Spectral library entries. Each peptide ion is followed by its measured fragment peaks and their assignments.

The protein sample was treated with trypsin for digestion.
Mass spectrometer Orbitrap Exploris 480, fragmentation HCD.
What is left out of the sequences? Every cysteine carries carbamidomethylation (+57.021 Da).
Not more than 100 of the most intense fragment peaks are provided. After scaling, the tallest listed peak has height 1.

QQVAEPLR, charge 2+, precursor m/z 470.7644
907.495, 0.02
836.457, 0.02
813.439, 0.04
812.449, 0.07
795.419, 0.03
764.411, 0.15
748.402, 0.02
699.331, 0.02
684.399, 0.70 (y6)
671.310, 0.02
667.363, 0.06
620.810, 0.03
599.293, 0.03
585.332, 0.77 (y5)
570.292, 0.04
567.313, 0.02
552.279, 0.04
538.261, 0.08 (b5-H2O)
527.327, 0.02
514.294, 0.24 (y4)
509.764, 0.03
509.260, 0.02
498.256, 0.02
497.259, 0.07
496.284, 0.02 (y4-H2O)
461.756, 1.00 (prec-H2O^2)
454.240, 0.02
453.243, 0.17
433.239, 0.03
429.184, 0.02
418.228, 0.05
414.538, 0.06
414.206, 0.07
410.201, 0.06 (b4-NH3)
409.218, 0.02 (b4-H2O)
408.865, 0.02
408.537, 0.03
408.197, 0.02
397.728, 0.05 (y7-H2O^2)
385.253, 0.64 (y3)
382.709, 0.28
368.228, 0.10 (y3-NH3)
360.196, 0.05
356.192, 0.03 (b3)
355.162, 0.02
339.164, 0.24 (b3-NH3)
338.180, 0.06 (b3-H2O)
336.146, 0.01
334.180, 0.03
322.136, 0.04
314.173, 0.02
311.169, 0.12
308.169, 0.05
301.130, 0.02
300.154, 0.03 (internal-VAE)
294.144, 0.03
290.158, 0.04
273.132, 0.02
262.084, 0.08
257.121, 0.09 (b2)
249.129, 0.02
245.059, 0.05
243.133, 0.03
240.096, 0.41 (b2-NH3)
239.112, 0.25 (b2-H2O)
223.068, 0.02
217.063, 0.05
216.043, 0.02
212.101, 0.07
211.118, 0.13
204.133, 0.04
201.085, 0.09 (internal-AE)
200.138, 0.02
181.096, 0.03
175.118, 0.23 (y1)
173.091, 0.02 (internal-AE-CO)
171.112, 0.05 (internal-VA)
167.044, 0.02
159.112, 0.03
157.107, 0.02 (y1-H2O)
155.081, 0.02
147.112, 0.03
146.091, 0.12
143.117, 0.13 (internal-VA-CO)
136.075, 0.06
131.079, 0.02
130.085, 0.03
129.102, 0.05
129.065, 0.15
128.081, 0.06
120.047, 0.02
Estimated probability: 99%